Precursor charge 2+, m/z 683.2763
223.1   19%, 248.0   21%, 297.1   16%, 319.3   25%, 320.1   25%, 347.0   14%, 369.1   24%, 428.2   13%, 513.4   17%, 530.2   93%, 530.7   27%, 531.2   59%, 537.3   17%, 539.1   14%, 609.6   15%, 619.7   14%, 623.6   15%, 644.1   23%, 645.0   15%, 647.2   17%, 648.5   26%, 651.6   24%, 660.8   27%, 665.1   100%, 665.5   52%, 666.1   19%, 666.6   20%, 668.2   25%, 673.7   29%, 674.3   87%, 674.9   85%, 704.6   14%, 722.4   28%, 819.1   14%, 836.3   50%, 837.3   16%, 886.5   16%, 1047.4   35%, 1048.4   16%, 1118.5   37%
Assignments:
b2 or y2: 248.0
b3: 319.3
y5: 530.2
y6: 644.1
precursor-H2O^2: 674.3
b6: 722.4
b7-NH3: 819.1
b7: 836.3
b7+i: 837.3
y9: 1047.4
y9+i: 1048.4
y10: 1118.5
Potential peptides: {"SC[Carbamidomethyl]ADC[Carbamidomethyl]QNPANTK": 0.90}
Calculated monoisotopic mass: 1364.5449 Da; Precursor error: -5.0 ppm; Explained intensity: 37%; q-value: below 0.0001; Source protein: EGF-like domain-containing protein (AB1Y20_002048, A0AB34J7F2); Position in protein: 114-125; Taxon: Prymnesium parvum; Order not fixed by the main ion series: S1-C2, D4-Q6, P8-K12

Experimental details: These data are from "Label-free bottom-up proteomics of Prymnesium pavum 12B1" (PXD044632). Organism of origin: Prymnesium parvum. Recorded for this sample: strain: 12B1; material: lyophilized cell pellet; extract: tryptic peptides (urea/SDS lysate). Enzymatic digestion was performed using trypsin. How were the spectra acquired? On Orbitrap Fusion, using CID. MS2 resolution: low (0.5 m/z tolerance).